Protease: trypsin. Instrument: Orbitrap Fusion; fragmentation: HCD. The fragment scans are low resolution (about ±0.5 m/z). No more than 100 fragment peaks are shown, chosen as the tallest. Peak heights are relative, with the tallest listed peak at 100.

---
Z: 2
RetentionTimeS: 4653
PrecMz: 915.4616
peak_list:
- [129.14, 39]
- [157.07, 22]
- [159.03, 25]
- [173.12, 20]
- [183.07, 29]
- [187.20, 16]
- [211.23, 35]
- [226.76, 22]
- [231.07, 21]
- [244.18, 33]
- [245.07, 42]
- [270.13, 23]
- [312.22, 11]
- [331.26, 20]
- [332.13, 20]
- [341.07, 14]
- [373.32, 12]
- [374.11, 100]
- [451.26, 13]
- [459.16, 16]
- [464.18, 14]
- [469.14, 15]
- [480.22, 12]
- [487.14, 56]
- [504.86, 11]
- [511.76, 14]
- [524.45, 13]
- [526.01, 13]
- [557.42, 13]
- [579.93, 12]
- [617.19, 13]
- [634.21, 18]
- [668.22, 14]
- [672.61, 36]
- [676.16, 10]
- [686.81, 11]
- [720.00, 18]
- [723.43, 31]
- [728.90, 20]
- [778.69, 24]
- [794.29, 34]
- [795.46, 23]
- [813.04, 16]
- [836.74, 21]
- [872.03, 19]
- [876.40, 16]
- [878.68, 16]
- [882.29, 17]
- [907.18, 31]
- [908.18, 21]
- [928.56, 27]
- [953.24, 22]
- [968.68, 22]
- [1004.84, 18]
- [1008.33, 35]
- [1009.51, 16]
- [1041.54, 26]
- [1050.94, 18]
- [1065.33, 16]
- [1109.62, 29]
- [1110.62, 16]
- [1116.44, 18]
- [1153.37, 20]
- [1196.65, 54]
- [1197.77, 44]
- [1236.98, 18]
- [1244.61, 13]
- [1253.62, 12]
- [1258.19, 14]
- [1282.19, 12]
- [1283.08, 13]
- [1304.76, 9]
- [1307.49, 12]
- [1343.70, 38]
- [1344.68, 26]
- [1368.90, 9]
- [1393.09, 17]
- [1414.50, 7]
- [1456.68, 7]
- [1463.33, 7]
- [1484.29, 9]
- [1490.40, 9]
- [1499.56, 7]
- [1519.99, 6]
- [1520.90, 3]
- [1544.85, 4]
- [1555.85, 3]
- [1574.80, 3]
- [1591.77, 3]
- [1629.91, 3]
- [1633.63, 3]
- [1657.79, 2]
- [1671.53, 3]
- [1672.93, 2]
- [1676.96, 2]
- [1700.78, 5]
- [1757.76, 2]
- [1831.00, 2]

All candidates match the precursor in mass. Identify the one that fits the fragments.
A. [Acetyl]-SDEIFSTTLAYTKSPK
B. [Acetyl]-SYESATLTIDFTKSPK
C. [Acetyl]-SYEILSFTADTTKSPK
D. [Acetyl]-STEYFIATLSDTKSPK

A, i.e. [Acetyl]-SDEIFSTTLAYTKSPK.

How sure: very strong, 99%
Annotation:
129.14 → y1-H2O
244.18 → y2
245.07 → b2
331.26 → y3
374.11 → b3
459.16 → a4 or y4
469.14 → b4-H2O
487.14 → b4
504.86 → y9 2+
634.21 → b5
672.61 → y12 2+
720.00 → y13-H2O 2+
723.43 → y6
728.90 → y13 2+
794.29 → y7
1109.62 → y10
1110.62 → y10 iso1
1196.65 → y11
1197.77 → y11 iso1
1343.70 → y12
1344.68 → y12 iso1
1456.68 → y13
1499.56 → b13
1700.78 → y15